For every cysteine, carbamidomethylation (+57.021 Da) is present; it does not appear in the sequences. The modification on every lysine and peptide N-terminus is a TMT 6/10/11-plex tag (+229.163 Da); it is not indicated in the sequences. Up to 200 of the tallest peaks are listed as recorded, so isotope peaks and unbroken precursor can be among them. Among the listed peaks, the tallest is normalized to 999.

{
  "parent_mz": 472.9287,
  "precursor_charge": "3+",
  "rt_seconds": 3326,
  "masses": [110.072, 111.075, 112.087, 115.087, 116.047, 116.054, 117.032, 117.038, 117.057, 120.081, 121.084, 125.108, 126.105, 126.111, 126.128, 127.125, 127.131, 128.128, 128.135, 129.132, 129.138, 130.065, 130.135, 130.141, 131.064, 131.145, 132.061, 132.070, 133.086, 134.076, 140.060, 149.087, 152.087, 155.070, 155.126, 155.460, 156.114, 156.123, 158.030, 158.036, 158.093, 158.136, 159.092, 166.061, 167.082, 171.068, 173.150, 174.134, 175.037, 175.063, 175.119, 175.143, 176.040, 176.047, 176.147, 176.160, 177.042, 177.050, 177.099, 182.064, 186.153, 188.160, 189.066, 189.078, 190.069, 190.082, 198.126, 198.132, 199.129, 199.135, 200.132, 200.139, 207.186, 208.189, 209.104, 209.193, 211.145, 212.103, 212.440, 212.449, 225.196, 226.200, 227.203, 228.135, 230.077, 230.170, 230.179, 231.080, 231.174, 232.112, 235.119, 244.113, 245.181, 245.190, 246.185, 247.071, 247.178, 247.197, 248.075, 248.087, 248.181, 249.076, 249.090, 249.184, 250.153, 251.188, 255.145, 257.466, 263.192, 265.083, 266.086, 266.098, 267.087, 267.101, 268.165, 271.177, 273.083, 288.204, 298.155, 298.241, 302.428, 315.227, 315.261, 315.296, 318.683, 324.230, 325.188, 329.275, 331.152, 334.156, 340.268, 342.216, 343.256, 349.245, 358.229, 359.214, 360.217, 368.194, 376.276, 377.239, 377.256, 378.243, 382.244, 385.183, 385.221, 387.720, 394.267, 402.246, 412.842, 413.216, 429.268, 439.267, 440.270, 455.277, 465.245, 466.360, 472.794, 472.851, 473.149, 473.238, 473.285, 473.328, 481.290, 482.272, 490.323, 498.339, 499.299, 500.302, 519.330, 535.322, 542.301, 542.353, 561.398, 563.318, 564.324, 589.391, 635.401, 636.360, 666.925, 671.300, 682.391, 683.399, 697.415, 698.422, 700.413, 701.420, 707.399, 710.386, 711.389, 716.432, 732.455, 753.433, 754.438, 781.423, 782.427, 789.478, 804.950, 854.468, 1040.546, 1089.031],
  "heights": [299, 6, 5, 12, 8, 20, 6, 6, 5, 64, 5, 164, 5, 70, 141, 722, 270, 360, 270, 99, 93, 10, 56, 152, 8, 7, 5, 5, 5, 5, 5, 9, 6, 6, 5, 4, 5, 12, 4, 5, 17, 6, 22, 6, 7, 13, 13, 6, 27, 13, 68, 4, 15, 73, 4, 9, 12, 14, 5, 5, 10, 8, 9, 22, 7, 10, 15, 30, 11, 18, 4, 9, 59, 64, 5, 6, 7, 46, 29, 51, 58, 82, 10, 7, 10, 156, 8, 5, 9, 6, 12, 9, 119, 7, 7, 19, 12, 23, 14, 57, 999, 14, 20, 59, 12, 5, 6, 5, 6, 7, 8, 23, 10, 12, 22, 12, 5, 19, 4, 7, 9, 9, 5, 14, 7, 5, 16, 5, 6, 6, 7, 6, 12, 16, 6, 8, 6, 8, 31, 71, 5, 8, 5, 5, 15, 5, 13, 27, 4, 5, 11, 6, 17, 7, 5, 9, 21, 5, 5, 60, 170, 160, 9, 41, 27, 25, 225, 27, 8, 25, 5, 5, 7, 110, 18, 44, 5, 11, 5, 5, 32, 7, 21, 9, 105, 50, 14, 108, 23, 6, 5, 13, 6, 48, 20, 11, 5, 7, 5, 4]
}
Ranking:
  FWFAHPNLR - 0.99
Mods: only the fixed ones | Molecular formula: C67[13C]4H98N17[15N]O13 | Theoretical neutral mass: 1415.7665 Da | Precursor error: -1.6 ppm | Bond coverage: 8 of 8 | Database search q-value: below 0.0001 | Source protein: Chromophore lyase CpcS/CpeS (cpcS, Q31RX6) | Residues: 138-146 | Organism: Synechococcus elongatus | Order not shown by the fragments: none
Ions assigned:
110.07,imm. H
111.08,imm. H isotope
112.09,imm. R-NH3
120.08,imm. F
121.08,imm. F isotope
126.13,tag reporter
127.13,tag reporter
127.13,tag reporter
128.13,tag reporter
128.14,tag reporter
129.13,tag reporter
129.14,tag reporter
130.14,tag reporter
130.14,tag reporter
131.15,tag reporter
158.09,y1-NH3
159.09,imm. W
175.12,y1
230.17,cleaved tag
231.17,cleaved tag isotope
250.15,y4++
271.18,y2-NH3
288.20,y2
318.68,y5++
325.19,int PNL
349.25,a1
377.24,b1
378.24,b1 isotope
385.22,y3-NH3
402.25,y3
481.29,y4-H2O
482.27,y4-NH3
499.30,y4
500.30,y4 isotope
535.32,a2
563.32,b2
564.32,b2 isotope
636.36,y5
682.39,a3
683.40,a3 isotope
707.40,y6
710.39,b3
711.39,b3 isotope
753.43,a4
754.44,a4 isotope
781.42,b4
782.43,b4 isotope
854.47,y7
1040.55,y8
Probable second peptide in the scan: IFVPPHPLIR/3 at m/z 473.30, with b2 490.32, y4 498.34, b3 589.39, y5 635.40, y6 732.46

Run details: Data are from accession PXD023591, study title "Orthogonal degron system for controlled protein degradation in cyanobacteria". Organism of origin: Synechococcus elongatus PCC 7942 = FACHB-805. Recorded for this sample: strain: PCC 7942; method: TMT labelling, nanoLC-MS/MS Q Exactive HF-X, HCD DDA; mixed conditions: uninduced, 2 h induced, 4 h induced degron system (3 replicates each). Proteolysis: trypsin.